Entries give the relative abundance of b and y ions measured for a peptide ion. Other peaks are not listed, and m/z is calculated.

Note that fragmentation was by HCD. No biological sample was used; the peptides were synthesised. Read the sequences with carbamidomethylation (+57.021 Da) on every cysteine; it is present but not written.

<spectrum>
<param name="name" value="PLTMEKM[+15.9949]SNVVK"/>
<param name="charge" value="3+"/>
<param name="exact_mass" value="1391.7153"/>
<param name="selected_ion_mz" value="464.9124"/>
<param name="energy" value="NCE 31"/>
<peak_mz>147.1128 211.1441 246.1812 312.1918 411.2311 541.2726 546.3246 572.2748 574.2780 591.7965 648.3385 693.3600</peak_mz>
<ab>84 47 28 22 16 24 22 19 19 100 79 28</ab>
<label>"y1" "b2" "y2" "b3" "y7++" "y9++" "y5" "b5" "b10++" "y10++" "y11++" "y6"</label>
</spectrum>

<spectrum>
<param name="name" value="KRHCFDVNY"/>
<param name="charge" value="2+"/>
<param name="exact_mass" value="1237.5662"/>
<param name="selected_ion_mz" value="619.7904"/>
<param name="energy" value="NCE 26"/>
<peak_mz>182.0812 285.2033 296.1241 395.1925 422.6978 472.2320 529.2534 729.3613 844.3882 943.4567 954.3774 1057.4996 1110.4785</peak_mz>
<ab>5 7 27 9 27 40 100 10 35 40 7 5 6</ab>
<label>"y1" "b2" "y2" "y3" "b6++" "b7++" "b8++" "b5" "b6" "b7" "y7" "b8" "y8"</label>
</spectrum>

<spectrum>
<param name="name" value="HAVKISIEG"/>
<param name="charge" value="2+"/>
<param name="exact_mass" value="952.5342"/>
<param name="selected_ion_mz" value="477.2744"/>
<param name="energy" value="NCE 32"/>
<peak_mz>205.0819 209.1033 275.1790 308.1717 318.1660 318.6950 375.2371 408.7449 436.2667 439.7584 518.2820 549.3508 636.3828 646.3770 745.4454 749.4669 816.4825</peak_mz>
<ab>26 100 8 40 8 18 26 3 26 29 5 30 43 12 35 18 30</ab>
<label>"y2" "b2" "b5++" "b3" "y3" "b6++" "b7++" "y8++" "b4" "b8++" "y5" "b5" "b6" "y6" "y7" "b7" "y8"</label>
</spectrum>

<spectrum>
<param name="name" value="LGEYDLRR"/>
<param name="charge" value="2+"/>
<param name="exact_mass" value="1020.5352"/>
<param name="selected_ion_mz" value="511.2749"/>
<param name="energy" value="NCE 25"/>
<peak_mz>171.1128 175.1190 280.1692 300.1554 331.2201 361.7008 426.2221 444.3041 454.7329 463.2187 559.3311 578.2457 722.3944 847.4308 851.4370 908.4584</peak_mz>
<ab>23 72 5 26 5 100 25 77 43 6 13 45 7 40 1 5</ab>
<label>"b2" "y1" "y4++" "b3" "y2" "y5++" "y6++" "y3" "y7++" "b4" "y4" "b5" "y5" "b7" "y6" "y7"</label>
</spectrum>